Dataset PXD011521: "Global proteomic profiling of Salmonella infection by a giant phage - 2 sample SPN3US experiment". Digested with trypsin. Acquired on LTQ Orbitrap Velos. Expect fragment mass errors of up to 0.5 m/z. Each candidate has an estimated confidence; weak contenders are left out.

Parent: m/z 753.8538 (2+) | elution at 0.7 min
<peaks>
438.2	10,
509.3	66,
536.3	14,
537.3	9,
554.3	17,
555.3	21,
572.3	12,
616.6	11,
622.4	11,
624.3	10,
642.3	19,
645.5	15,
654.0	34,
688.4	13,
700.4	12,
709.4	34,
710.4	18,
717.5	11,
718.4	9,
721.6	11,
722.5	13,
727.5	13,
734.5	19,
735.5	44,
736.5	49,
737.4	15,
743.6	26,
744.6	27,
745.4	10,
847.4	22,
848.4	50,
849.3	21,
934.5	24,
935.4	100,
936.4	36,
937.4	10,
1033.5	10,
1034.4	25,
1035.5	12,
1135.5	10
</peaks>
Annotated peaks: 935.4 is y_8, 848.4 is y_7, 936.4 is y_8 isotope, 654.0 is y_12^2+, 1034.4 is y_9, 849.3 is y_7 isotope, 555.3 is b_6-NH3, 642.3 is b_7-NH3, 554.3 is b_6-H2O, 572.3 is b_6, 1035.5 is y_9 isotope, 622.4 is y_5, 1135.5 is y_10
Shortlist:
#1 SIGNTVSPQ[+0.9840]DVM[+15.9949]NK, 65%
#2 SIGNTVSPQDVM[+15.9949]N[+0.9840]K, 30%
Observed mass: 1505.693 Da